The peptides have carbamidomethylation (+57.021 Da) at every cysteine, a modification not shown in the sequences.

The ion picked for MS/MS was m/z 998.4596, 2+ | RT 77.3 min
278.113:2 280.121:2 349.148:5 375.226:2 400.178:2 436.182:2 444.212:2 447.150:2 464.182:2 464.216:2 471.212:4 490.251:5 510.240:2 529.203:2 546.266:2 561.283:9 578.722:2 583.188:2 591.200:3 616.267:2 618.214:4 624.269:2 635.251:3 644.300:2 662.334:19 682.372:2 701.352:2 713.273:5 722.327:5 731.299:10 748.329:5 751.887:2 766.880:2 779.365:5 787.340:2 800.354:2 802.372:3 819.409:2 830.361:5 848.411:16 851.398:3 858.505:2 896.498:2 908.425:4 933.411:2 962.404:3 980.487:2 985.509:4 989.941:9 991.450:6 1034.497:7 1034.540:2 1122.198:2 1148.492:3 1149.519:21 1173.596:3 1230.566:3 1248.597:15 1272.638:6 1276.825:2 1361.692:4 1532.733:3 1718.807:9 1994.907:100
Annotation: y3 +DLK (375.23), y4 +D (490.25), y5 +A (561.28), y6 +T (662.33), y7 +W (848.41), y8 +W (1034.50), y9 +D (1149.52), y10 +V (1248.60), y11 +L (1361.69), y13 +GN (1532.73), y13++ (766.88), y15 +AD (1718.81), b2 +YN (278.11), b3 +A (349.15), b4 +D (464.18), b6 +GN (635.25), b7 +L (748.33), b9 +VD (962.40), b10 +W (1148.49), y10-H2O (1230.57), y15-NH3++ (851.40), y16-NH3++ (908.43), b4-NH3 (447.15), b6-NH3 (618.21), b7-NH3 (731.30), b8-NH3 (830.36), a4 (436.18), precursor-NH3++ (989.94)
Peptide matches:
1. YNADGNLVDWWTADDLK (prob. 99%)
Theoretical neutral mass: 1994.9010 Da
Precursor mass error: +1.8 ppm
From protein: Endothelin-converting enzyme/putative endopeptidase (SAMN05444388_108136, A0A1M5RHI3)
Residues: 547-563

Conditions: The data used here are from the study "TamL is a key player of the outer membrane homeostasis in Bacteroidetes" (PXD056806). The sample analysed here came from Flavobacterium johnsoniae. Sample conditions: medium: CYE medium. The protease used was trypsin. Mass spectrometer used: timsTOF Pro.